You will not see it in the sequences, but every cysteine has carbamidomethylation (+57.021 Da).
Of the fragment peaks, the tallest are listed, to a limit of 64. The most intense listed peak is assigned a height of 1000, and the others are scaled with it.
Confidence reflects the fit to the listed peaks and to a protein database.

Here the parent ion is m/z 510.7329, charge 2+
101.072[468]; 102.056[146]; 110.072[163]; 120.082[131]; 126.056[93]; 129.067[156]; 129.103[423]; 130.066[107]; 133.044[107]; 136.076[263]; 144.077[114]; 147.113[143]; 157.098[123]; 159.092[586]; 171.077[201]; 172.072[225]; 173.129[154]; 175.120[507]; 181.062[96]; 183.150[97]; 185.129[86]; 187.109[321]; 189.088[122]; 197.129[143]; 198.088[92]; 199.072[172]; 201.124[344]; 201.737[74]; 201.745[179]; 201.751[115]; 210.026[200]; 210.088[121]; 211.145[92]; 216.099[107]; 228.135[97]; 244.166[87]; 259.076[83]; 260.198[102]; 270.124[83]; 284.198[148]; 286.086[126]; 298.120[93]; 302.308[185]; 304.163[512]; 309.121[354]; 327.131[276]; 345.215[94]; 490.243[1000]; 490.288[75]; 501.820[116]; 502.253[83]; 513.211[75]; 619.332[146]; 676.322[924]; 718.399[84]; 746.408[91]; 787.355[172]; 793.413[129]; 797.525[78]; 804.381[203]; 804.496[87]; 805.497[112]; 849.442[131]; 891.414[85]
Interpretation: ESQWWER
Posterior probability: 0.99
Other candidates: none
Modified residues: none
Formula: C46H61N13O14
Calculated mass: 1019.4461 Da
Mass error: +5.0 ppm
Bond coverage: 6 of 6
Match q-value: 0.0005
Protein: Very-long-chain (3R)-3-hydroxyacyl-CoA dehydratase 3 (HACD3, A7YY55)
Fragment annotation: imm Q 101.072, a1 102.056, imm W 159.092, y1 175.120, a2 189.088, b2-H2O 199.072, y2 304.163, b3-H2O 327.131, y3 490.243, b4-H2O 513.211, y4 676.322, y5-NH3 787.355, y5 804.381, y6 891.414

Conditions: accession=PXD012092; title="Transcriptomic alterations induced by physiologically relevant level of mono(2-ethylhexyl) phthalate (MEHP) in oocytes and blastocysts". Species sampled: Bos taurus. The study tests whether a physiologically relevant residual level of MEHP (20 nM) during in vitro maturation of bovine oocytes alters the oocytes and the blastocysts derived from them. The oocytes were matured with or without MEHP for 22 h, and a feasibility proteomic comparison was made on pools of 200 mature oocytes per group (control and MEHP). Conditions of this sample: material: in vitro matured oocytes (pool of 200). The protein sample was treated with trypsin for digestion. Acquisition was done on Q Exactive.